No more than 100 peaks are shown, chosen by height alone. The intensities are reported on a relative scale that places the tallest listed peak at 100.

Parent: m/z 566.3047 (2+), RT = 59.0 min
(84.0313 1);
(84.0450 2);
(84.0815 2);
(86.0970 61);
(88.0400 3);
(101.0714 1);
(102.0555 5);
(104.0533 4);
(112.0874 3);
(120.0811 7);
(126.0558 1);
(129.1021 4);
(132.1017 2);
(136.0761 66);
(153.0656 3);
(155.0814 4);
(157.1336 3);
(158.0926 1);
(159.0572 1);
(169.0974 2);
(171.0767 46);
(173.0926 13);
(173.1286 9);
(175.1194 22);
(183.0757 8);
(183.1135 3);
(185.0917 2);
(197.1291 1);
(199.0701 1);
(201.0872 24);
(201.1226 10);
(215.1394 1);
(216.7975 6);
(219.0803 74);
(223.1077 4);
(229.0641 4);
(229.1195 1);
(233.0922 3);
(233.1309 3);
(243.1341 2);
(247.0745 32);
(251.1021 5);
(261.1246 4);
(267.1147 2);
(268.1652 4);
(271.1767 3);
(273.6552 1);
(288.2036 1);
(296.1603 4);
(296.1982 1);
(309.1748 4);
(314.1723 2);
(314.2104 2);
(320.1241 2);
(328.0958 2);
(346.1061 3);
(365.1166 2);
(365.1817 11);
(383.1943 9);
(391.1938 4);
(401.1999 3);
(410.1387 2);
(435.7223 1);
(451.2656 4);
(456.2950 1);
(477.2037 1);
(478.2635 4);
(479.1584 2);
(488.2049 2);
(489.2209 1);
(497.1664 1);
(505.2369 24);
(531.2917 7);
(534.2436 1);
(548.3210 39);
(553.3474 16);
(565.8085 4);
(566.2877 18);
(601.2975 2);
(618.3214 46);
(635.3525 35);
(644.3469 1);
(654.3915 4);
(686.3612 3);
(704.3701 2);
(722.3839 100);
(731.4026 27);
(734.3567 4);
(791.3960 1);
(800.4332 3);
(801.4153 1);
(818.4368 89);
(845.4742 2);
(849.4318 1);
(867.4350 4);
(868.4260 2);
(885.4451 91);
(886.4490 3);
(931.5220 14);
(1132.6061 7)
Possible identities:
1. EAISLLNSER, 99%
Modified residues: none
Theoretical neutral mass: 1130.5932 Da
Matched intensity: 34%
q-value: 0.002
From protein: Microtubule-actin cross-linking factor 1, isoforms 6/7 (MACF1, O94854)
Taxon: Homo sapiens
Order not fixed by the main ion series: E1-A2, S8-E9
Peaks accounted for: 84.0450 [imm. E-H2O] | 86.0970 [imm. L/I] | 102.0555 [a1] | 112.0874 [imm. R-NH3] | 158.0926 [y1-NH3] | 173.0926 [a2] | 175.1194 [y1] | 183.0757 [b2-H2O] | 201.0872 [b2] | 296.1603 [b3-H2O] | 296.1982 [int(ISL-H2O)] | 314.1723 [b3] | 314.2104 [int(ISL)] | 383.1943 [b4-H2O] | 391.1938 [y3] | 401.1999 [b4] | 505.2369 [y4] | 601.2975 [y5-NH3] | 618.3214 [y5] | 731.4026 [y6] | 800.4332 [y7-H2O] | 801.4153 [y7-NH3] | 818.4368 [y7] | 931.5220 [y8]
Likely interfering peptide: DMYSSPYLR (2+, m/z 566.26): 247.0745 [b2] | 288.2036 [y2] | 410.1387 [b3] | 451.2656 [y3] | 548.3210 [y4] | 635.3525 [y5] | 722.3839 [y6] | 885.4451 [y7]

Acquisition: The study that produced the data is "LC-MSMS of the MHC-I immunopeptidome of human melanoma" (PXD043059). The sample comes from Homo sapiens. Recorded for this sample: extract: MHC class I immunoprecipitated peptides. Protease treatment was omitted before the peptides were measured. Spectra were acquired on orbitrap.